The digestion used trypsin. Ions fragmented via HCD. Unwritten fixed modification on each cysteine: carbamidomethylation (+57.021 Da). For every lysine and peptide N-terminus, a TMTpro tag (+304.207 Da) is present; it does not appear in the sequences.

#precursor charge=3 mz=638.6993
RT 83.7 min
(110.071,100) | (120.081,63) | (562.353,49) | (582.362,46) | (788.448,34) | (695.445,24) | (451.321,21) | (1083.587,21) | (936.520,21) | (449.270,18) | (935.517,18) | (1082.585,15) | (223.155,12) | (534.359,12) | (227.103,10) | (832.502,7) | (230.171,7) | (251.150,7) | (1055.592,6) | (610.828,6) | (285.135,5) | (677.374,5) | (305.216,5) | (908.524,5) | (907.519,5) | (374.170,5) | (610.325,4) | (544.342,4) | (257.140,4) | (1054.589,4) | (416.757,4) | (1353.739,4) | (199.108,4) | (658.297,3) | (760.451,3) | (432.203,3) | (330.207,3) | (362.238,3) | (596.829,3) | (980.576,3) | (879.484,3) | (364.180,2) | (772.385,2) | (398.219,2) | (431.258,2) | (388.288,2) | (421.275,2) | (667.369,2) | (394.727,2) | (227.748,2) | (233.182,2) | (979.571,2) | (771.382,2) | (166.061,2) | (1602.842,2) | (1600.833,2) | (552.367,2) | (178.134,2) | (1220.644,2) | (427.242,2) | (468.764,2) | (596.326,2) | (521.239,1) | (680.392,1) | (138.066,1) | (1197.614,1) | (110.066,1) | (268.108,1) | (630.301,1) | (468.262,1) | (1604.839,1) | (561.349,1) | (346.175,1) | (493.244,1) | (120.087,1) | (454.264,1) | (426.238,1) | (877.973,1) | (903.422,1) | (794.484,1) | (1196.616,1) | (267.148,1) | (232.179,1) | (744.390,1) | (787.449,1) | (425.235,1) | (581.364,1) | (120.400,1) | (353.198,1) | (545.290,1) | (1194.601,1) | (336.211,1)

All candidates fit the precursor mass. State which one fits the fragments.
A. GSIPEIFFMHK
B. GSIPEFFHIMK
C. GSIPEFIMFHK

B fits best. How many b and y ions match? 5 for A, 13 for B and 7 for C.

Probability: 0.99
Labelled peaks: 110.07 = immonium H; 120.08 = immonium F; 199.11 = PE-CO internal; 223.16 = HI-CO internal; 227.10 = PE internal; 251.15 = HI internal; 257.14 = FH-CO internal; 285.14 = FH internal; 305.22 = intact tag; 362.24 = b1; 374.17 = PEF internal; 398.22 = FHI internal; 416.76 = y4++; 421.28 = a2; 431.26 = b2-H2O; 432.20 = FFH internal; 449.27 = b2; 451.32 = y1; 521.24 = PEFF internal; 534.36 = a3; 544.34 = b3-H2O; 545.29 = FFHI internal; 562.35 = b3; 582.36 = y2; 610.33 = b8++; 610.83 = b8++ iso1; 658.30 = PEFFH internal; 695.45 = y3; 760.45 = a5; 771.38 = PEFFHI internal; 788.45 = b5; 832.50 = y4; 907.52 = a6; 908.52 = a6 iso1; 935.52 = b6; 936.52 = b6 iso1; 979.57 = y5; 1054.59 = a7; 1082.59 = b7